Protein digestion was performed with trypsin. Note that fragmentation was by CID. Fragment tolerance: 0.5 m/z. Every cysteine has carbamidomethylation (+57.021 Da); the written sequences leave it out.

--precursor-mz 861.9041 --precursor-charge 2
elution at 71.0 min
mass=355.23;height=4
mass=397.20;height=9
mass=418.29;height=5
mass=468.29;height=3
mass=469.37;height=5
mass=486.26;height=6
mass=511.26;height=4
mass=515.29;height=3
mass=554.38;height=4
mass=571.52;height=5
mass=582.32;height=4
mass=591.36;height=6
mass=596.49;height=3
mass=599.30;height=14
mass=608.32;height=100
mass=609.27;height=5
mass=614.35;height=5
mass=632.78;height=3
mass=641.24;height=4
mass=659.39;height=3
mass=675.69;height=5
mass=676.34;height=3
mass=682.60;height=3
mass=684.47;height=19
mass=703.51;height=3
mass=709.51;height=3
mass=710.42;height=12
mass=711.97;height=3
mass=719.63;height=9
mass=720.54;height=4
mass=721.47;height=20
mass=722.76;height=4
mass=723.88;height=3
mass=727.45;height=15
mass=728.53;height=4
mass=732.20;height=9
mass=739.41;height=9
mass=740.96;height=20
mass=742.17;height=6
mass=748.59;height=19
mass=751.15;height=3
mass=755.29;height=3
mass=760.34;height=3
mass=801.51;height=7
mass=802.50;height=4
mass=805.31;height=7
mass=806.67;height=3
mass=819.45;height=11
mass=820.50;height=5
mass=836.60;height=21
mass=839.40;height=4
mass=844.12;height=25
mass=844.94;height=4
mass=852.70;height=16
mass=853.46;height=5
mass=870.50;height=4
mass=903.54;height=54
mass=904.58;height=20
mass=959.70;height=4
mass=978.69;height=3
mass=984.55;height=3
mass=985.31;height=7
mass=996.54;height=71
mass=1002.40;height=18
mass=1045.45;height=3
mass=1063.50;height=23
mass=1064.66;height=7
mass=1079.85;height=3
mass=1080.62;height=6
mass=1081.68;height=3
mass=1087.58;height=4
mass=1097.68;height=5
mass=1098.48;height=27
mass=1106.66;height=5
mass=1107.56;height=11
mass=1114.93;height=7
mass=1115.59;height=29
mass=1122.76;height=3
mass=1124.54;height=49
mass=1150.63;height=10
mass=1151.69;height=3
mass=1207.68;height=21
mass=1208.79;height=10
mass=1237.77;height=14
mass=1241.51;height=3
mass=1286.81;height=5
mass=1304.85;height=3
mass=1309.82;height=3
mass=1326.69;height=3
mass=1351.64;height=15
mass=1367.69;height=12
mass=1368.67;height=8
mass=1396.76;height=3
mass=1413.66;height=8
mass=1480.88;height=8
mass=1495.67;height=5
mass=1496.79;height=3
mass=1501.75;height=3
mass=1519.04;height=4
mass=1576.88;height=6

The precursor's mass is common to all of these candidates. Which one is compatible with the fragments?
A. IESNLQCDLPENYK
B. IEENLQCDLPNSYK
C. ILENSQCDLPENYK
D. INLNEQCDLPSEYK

The answer is IEENLQCDLPNSYK, option B. Matched b and y ions stand at 6 for A, 22 for B, 8 for C and 6 for D.

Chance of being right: 99%
Labelled peaks: y5 (608.32), y8 (996.54), y9 (1124.54), b9 (1115.59), b9-17 (1098.48), y7 (836.60), y12^2+ (740.96), y6 (721.47), b8 (1002.40), y11 (1351.64), b6 (727.45), b5 (599.30), y10 (1237.77), b6-17 (710.42), y9-17 (1107.56), y7-17 (819.45), y12-18^2+ (732.20), y3 (397.20), b12 (1413.66), y12 (1480.88), y5-17 (591.36), b4 (486.26), b13 (1576.88), y5 M+1 (609.27), y7-17 M+1 (820.50), b9-18 (1097.68), y9-18 (1106.66), b4-17 (469.37), a5 (571.52), b5-17 (582.32), b6 M+1 (728.53), y4 (511.26), b7-17 (870.50), b11 (1326.69), y6-18 (703.51), b4-18 (468.29), b12-17 (1396.76), b8-18 (984.55), b6-18 (709.51)